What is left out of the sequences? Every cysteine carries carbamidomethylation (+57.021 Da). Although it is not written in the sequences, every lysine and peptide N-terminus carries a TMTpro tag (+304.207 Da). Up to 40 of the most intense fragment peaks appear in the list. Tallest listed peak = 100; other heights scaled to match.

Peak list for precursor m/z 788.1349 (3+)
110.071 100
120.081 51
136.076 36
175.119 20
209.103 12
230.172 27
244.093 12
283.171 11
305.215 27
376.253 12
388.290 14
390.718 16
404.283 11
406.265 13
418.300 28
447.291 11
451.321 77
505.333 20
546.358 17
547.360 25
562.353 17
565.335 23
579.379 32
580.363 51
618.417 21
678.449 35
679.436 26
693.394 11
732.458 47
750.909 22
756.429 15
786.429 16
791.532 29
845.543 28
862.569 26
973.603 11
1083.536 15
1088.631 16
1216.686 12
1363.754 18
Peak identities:
451.321,y1+
579.379,y2+
678.449,y3+
791.532,y4+
862.569,y5+
406.265,b1+
505.333,b2+
618.417,b3+
732.458,b4+
845.543,b5+
973.603,b6+
1088.631,b7+
1216.686,b8+
1363.754,b9+
750.909,b10++
786.429,b11++
562.353,y2-NH3+
565.335,y7-NH3++
209.103,int. HA
244.093,int. QD
110.071,imm. H
120.081,imm. F
305.215,cleaved tag
ID: TVINIQDQFHAIVQK
Match confidence: 0.90
PTMs: only the fixed ones
Elemental formula: C95[13C]14H178N24[15N]4O29
Precursor mass error: +6.9 ppm
Explained intensity: 66%
Cleavages seen: 14 of 14
Measured neutral mass: 2361.383 Da

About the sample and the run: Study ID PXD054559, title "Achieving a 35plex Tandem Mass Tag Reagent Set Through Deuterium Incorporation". Source organism: Homo sapiens. Digestion enzyme: trypsin. The technique used to fragment the peptides was HCD.